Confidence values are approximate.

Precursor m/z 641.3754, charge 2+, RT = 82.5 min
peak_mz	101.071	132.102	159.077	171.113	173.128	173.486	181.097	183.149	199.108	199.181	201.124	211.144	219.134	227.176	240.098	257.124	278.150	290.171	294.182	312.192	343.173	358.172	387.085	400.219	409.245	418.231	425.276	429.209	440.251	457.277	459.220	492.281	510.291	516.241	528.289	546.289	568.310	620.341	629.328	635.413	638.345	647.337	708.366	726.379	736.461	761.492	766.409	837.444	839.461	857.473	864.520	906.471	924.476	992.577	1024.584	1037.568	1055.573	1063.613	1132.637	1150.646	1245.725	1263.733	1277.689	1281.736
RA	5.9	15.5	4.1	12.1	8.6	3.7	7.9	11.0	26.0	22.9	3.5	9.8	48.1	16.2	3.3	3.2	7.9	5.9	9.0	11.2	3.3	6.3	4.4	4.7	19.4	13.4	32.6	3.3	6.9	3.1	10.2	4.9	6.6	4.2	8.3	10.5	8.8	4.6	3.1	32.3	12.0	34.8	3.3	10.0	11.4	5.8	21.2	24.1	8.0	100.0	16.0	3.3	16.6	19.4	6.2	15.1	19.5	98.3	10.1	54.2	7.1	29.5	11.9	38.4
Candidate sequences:
  LLPTPITQQASL (confidence 99%)
Modified residues: none; Theoretical neutral mass: 1280.7340 Da; Share of listed intensity explained: 78%; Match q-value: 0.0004; From protein: Protein PRRC1 (PRRC1, Q96M27); Observed mass: 1280.736 Da
Annotated peaks:
857.473,y8
1063.613,b10
1150.646,b11
219.134,y2
1281.736,precursor
647.337,y6
425.276,b4
635.413,b6
199.108,internal PT
199.181,a2
1055.573,y10
992.577,b9
409.245,internal LPTP
227.176,b2
864.520,b8
132.102,y1
1037.568,y10-H2O
418.231,y4
171.113,internal PT-CO
736.461,b7
312.192,internal LPT
183.149,internal LP-CO
546.289,y5
1132.637,b11-H2O
211.144,internal LP
294.182,internal LPT-H2O
568.310,internal PITQQ
839.461,y8-H2O
181.097,internal PT-H2O
440.251,internal PITQ
510.291,internal PTPIT
358.172,internal TQQ
101.071,immonium Q
290.171,y3
400.219,y4-H2O
159.077,internal AS
201.124,y2-H2O
429.209,internal TQQA
257.124,internal QQ
629.328,y6-H2O

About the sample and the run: Biological source: Homo sapiens. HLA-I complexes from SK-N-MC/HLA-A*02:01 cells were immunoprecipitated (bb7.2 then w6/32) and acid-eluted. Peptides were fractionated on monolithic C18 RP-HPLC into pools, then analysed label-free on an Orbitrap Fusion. Protease treatment was omitted before the peptides were measured. Data were collected on Orbitrap Fusion.